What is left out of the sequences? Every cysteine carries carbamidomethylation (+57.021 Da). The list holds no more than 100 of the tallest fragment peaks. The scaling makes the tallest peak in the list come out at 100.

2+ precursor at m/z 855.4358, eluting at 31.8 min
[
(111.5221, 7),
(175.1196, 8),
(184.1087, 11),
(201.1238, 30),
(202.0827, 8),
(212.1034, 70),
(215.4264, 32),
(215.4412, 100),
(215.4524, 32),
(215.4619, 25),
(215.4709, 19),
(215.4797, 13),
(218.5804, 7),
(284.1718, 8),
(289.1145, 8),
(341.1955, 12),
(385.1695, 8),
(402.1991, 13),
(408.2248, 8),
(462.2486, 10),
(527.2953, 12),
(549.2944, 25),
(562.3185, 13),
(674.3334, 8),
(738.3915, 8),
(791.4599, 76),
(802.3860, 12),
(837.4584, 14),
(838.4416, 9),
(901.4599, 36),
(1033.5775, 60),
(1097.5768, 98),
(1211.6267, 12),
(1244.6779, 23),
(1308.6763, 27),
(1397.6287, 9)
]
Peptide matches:
- ISSNPNPVVQM(+15.99)SVGHK | 0.99
Modified residues: oxidation on M11; Molecular formula: C72H120N22O24S; Calculated mass: 1708.8567 Da; Explained intensity: 48%; Source protein: Extended synaptotagmin-2 (ESYT2, A0FGR8); Residues: 554-569; Taxon: Homo sapiens; Observed mass: 1708.857 Da
Annotation: 201.1238 b2; 284.1718 y2; 289.1145 internal-SSN; 341.1955 y3; 385.1695 b4-NH3; 402.1991 b4; 408.2248 internal-PNPV; 527.2953 y5; 549.2944 y10++; 674.3334 y6; 738.3915 y7-CH4SO; 802.3860 y7; 837.4584 y8-CH4SO; 901.4599 y8; 1033.5775 y10-CH4SO; 1097.5768 y10; 1211.6267 y11; 1244.6779 y12-CH4SO; 1308.6763 y12

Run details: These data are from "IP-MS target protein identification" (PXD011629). Sample conditions: material: SDS-PAGE gel band of immunoprecipitate; treatment: immunoprecipitation with monoclonal antibody; extract: antibody pull-down, in-gel digest. Cleavage enzyme: trypsin. For these spectra the fragmentation method was HCD.